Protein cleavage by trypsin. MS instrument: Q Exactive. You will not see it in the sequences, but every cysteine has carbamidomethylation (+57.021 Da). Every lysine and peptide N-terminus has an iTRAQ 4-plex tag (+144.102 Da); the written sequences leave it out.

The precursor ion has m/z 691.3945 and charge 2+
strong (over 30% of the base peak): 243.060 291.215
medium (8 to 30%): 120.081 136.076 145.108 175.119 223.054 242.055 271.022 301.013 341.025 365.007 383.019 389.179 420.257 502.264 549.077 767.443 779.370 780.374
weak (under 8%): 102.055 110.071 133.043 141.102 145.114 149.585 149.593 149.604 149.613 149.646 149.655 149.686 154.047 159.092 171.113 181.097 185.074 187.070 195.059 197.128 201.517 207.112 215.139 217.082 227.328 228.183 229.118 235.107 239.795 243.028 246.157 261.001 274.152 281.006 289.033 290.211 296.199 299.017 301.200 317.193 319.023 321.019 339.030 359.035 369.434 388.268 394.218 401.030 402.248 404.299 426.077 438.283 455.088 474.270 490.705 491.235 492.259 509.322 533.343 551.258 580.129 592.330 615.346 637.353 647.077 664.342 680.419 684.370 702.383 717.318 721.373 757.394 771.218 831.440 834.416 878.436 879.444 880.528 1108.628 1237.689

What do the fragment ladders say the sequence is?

Converting the precursor at m/z 691.3945 (2+) to neutral mass gives 1380.774 Da.

y series (read from the C-terminus; start 19.018, water plus a proton):
y1 291.215: +272.197 = K(+144.10)
y2 420.257: +129.042 = E
y3 533.343: +113.086 = L/I
y5 767.443: +234.100 = tentatively A + Y, or F + S, or H + P, order unknown
y6 880.528: +113.085 = L/I
y8 1108.628: +228.100 = tentatively D + L/I, or E + V, or M + P, or N + N, order unknown
How far from the last y ion to MH+? 273.15 = E with the terminal +144.10

The b ladder begins at 1.007 (a proton) and is read from the N-terminus:
b1 274.152: +273.145 = E with the terminal +144.10
b2 389.179: +115.027 = D
b3 502.264: +113.085 = L/I
b4 615.346: +113.082 = L/I
b5 702.383: +87.037 = S

Given the precursor mass, the b ion at 702.383 and the y ion at 533.343 break bonds that are 147.06 apart: F

The peptide matched here is EDILSFLEK; its mass is calculated as 1380.774 Da. Note that the steps do not separate L from I.

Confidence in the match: very high
Annotated peaks:
E immonium	102.055
F immonium	120.081
intact tag	145.108
a1	246.157
b1	274.152
y1	291.215
b2	389.179
y2-H2O	402.248
y2	420.257
a3	474.270
b3	502.264
y3	533.343
b4	615.346
b5-H2O	684.370
b5	702.383
y5	767.443
b6-H2O	831.440
y6	880.528
y8	1108.628